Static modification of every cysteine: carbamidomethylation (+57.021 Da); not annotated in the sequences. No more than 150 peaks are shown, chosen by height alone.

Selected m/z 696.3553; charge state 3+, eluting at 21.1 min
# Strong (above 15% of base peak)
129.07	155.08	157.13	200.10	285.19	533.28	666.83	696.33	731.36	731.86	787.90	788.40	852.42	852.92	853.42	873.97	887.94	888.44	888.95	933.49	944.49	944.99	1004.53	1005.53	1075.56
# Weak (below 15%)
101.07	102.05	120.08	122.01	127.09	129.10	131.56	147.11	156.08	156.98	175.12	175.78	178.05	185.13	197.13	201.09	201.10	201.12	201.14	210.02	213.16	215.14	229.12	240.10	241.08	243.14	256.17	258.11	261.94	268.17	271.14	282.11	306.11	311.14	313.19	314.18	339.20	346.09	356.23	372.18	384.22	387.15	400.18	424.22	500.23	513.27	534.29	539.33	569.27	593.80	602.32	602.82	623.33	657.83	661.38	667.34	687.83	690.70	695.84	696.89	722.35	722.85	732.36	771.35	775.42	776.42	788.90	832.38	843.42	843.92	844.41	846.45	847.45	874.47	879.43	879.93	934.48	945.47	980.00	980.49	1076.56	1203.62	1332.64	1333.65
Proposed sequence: GAALAELEEQAASANKPNFR
Posterior probability: 0.99
Close rivals: none in contention
Monoisotopic mass: 2086.0443 Da | Error: -0.1 ppm | Matched intensity: 76% | Bonds covered: 16 of 19 | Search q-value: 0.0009 | Precursor neutral mass: 2086.044 Da | Peptide ends: one end was not made by the enzyme | Order taken from the database: G1-A2, P17-F19
Explained peaks: a2 101.07, imm E 102.05, imm F 120.08, b2 129.07, int AL-CO 157.13, y1 175.12, int AL 185.13, b3 200.10, int AE 201.09, b3 isotope 201.10, int AAL 256.17, int QAA 271.14, a4 285.19, b4 313.19, a5 356.23, int ELE 372.18, b5 384.22, int EEQ 387.15, int EQAA 400.18, b6 513.27, y4 533.28, y4 isotope 534.29, y11-NH3(2+) 593.80, y11(2+) 602.32, y11(2+) isotope 602.82, y12-H2O(2+) 657.83, y5 661.38, y12(2+) 666.83, y12(2+) isotope 667.34, y13-H2O(2+) 722.35, y13-NH3(2+) 722.85, y13(2+) 731.36, y13(2+) isotope 731.86, y13(2+) 2nd isotope 732.36, y6 775.42, y6 isotope 776.42, y14(2+) 787.90, y14(2+) isotope 788.40, y14(2+) 2nd isotope 788.90, y15-H2O(2+) 843.42, y15-H2O(2+) isotope 843.92, y7 846.45, y7 isotope 847.45, y15(2+) 852.42, y15(2+) isotope 852.92, y15(2+) 2nd isotope 853.42, y16-NH3(2+) 879.43, y16-NH3(2+) isotope 879.93, y16(2+) 887.94, y16(2+) isotope 888.44, y16(2+) 2nd isotope 888.95, y8 933.49, y8 isotope 934.48, y17(2+) 944.49, y17(2+) isotope 944.99, y18(2+) 980.00, y18(2+) isotope 980.49, y9 1004.53, y9 isotope 1005.53, y10 1075.56, y11 1203.62

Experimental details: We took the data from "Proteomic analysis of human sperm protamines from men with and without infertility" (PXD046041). The sample comes from Homo sapiens. The sample: material: sperm; extract: acid-extracted protamines, gel bands of protamine 1 and 2. Digestion of the proteins employed trypsin. MS instrument: Orbitrap Fusion Lumos.